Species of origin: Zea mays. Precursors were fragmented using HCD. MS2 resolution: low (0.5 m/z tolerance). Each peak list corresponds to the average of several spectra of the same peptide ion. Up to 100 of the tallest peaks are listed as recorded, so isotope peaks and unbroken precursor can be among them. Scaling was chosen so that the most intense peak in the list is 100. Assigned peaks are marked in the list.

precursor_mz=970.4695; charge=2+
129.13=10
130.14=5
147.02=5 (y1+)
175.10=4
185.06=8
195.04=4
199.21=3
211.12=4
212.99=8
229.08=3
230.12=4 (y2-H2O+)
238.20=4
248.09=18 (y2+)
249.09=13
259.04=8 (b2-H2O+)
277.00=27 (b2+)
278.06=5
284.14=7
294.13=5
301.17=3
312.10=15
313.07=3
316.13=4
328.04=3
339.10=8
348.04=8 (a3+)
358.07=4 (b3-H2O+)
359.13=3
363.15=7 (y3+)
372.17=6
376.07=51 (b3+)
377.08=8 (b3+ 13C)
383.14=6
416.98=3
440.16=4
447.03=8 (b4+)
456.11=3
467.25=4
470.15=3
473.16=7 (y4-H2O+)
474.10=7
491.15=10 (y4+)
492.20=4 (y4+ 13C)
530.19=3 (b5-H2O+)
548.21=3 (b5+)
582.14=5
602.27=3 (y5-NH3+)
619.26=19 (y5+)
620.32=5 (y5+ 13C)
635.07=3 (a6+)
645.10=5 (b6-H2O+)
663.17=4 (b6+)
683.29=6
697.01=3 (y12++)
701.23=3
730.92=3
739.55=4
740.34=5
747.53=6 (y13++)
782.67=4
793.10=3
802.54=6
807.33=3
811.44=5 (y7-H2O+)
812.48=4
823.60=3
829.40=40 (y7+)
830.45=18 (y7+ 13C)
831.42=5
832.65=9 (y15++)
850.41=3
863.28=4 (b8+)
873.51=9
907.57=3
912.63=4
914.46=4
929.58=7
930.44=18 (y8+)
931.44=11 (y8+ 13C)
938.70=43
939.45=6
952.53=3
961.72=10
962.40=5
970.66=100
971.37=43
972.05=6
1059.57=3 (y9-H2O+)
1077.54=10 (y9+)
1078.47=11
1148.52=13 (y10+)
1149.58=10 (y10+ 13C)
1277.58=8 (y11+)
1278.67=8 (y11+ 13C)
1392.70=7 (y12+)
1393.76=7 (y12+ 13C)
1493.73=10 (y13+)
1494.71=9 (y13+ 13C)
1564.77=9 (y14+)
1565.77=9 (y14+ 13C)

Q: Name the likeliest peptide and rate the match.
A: M[+15.9949]EVATDEAFTPIKQDTK - confident

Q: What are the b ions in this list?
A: b2, b3, b4, b5, b6 and b8.

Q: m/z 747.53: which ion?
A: m/z 747.53 is labelled y13++, which refers to the last 13 residues (TDEAFTPIKQDTK), charge 2+.